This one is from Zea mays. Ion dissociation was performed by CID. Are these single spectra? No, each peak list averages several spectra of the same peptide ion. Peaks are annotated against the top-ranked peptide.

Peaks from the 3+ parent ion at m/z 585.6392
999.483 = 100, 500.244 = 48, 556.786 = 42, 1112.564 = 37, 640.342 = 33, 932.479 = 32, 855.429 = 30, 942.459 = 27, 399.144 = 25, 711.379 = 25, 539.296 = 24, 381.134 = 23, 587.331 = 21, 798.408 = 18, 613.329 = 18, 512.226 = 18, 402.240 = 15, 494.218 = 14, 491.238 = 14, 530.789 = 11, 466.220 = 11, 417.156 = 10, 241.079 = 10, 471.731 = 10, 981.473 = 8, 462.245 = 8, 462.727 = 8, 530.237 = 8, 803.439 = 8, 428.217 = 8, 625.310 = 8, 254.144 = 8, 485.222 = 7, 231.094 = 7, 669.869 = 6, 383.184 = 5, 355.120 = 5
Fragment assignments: 999.483 y10+ | 500.244 y10++ | 556.786 y11++ | 1112.564 y11+ | 640.342 y5+ | 855.429 y8+ | 942.459 y9+ | 399.144 b4-H2O+ | 711.379 y6+ | 539.296 y4+ | 798.408 y7+ | 613.329 y12++ | 512.226 b5-H2O+ | 402.240 y3+ | 491.238 y10-H2O++ | 417.156 b4+ | 241.079 b2-H2O+ | 471.731 y9++ | 981.473 y10-H2O+ | 462.727 y9-H2O++ | 530.237 b5+ | 428.217 y8++ | 625.310 b6-H2O+ | 231.094 a2+ | 669.869 y13++
Likeliest peptide: EEGTLIIGSGSATHNLR [0.99]
Molecular formula: C73H123N23O27
Calculated monoisotopic mass: 1753.8959 Da
Share of listed intensity explained: 78%
Bonds covered: 11 of 16
Residues whose order the peaks leave open: E1-T4, N15-R17